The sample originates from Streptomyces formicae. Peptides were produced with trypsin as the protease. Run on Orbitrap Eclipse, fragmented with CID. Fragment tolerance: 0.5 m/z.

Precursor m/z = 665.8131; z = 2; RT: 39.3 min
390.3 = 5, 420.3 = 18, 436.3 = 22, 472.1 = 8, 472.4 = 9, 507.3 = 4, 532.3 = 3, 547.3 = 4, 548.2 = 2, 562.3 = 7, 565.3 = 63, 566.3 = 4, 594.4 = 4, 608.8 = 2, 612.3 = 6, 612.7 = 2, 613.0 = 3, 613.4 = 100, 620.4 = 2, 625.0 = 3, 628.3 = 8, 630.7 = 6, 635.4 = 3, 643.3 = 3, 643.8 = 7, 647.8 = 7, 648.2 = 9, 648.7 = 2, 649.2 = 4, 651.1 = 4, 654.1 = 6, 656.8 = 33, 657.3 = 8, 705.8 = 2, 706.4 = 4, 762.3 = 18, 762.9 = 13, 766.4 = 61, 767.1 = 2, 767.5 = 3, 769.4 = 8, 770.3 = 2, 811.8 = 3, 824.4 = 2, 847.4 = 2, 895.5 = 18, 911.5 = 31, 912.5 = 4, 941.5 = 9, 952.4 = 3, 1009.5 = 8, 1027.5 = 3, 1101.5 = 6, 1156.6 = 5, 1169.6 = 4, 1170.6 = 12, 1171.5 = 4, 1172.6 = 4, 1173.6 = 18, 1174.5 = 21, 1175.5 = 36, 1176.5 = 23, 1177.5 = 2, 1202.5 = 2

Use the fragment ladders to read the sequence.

The precursor is at m/z 665.8131, its charge is 2+, and its neutral mass is 1329.612 Da.

y-ion series, C-terminus onward, starting at 19.018 (water plus a proton):
y? 436.3: +417.3 = unidentified residues
y? 565.3: +129.0 = E
y? 824.4: +259.1 = perhaps C(+57.02) + V, or M + Q (order unknown)
y? 911.5: +87.1 = S
Spacing between the final y ion and MH+: 419.1 = D with the terminal +304.21

In the b series, reading runs from the N-terminus and begins at a proton (1.007):
b1 420.3: +419.3 = D with the terminal +304.21
b2 507.3: +87.0 = S
b3 594.4: +87.1 = S
b5 766.4: +172.0 = perhaps A + T, or D + G (order unknown)
b6 895.5: +129.1 = E
b7 952.4: +56.9 = G
b8 1009.5: +57.1 = G
b9 1156.6: +147.1 = F
From the final b ion to the whole peptide (MH+ minus water): 156.0 = R

So far the sequence reads [+304.2071]-DSS[gap 172.0]EGGFR, with masses in place of the unread parts.

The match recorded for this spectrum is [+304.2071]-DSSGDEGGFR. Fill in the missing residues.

- GD: calculated 172.048, observed 172.0
Total: 1329.612 Da calculated, 1329.612 Da from the precursor.

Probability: 99%
Peak assignments:
mz,ion
436.3,y4
565.3,y5
824.4,y8
911.5,y9
420.3,b1
507.3,b2
594.4,b3
766.4,b5
895.5,b6
952.4,b7
1009.5,b8
1156.6,b9
547.3,y5-18
656.8,p-18^2
912.5,y9 iso1